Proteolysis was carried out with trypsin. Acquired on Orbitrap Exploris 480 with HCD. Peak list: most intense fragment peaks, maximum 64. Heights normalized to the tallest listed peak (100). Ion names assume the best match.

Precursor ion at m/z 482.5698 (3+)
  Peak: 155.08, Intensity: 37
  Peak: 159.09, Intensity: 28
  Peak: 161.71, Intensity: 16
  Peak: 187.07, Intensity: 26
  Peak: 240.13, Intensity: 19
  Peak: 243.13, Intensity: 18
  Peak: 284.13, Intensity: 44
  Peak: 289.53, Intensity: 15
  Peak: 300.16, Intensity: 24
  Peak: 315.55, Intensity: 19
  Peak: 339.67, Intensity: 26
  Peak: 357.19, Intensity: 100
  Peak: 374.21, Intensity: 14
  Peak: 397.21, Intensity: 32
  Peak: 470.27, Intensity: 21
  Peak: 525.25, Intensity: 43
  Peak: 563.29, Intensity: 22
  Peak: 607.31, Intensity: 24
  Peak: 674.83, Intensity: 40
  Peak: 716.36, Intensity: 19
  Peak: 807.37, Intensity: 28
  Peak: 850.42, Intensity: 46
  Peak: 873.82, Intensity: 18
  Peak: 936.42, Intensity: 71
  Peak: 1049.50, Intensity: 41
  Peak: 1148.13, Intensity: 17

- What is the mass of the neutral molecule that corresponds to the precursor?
  The m/z less the proton mass (1.00728), all multiplied by 3, is 1444.688 Da.

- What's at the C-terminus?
  K (lysine).

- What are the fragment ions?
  {"y4": 563.29, "y5^2": 339.67, "y6": 807.37, "y7": 936.42, "y8": 1049.50, "y8^2": 525.25, "y11^2": 674.83, "b2": 155.08, "b3": 284.13, "b4": 397.21, "internal GE": 187.07, "internal EI": 243.13, "internal GEI": 300.16}

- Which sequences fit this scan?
  PGEILEEDRMEK - very strong

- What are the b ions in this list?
  b2, b3 and b4.

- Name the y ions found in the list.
  y4, y5, y6, y7, y8 and y11.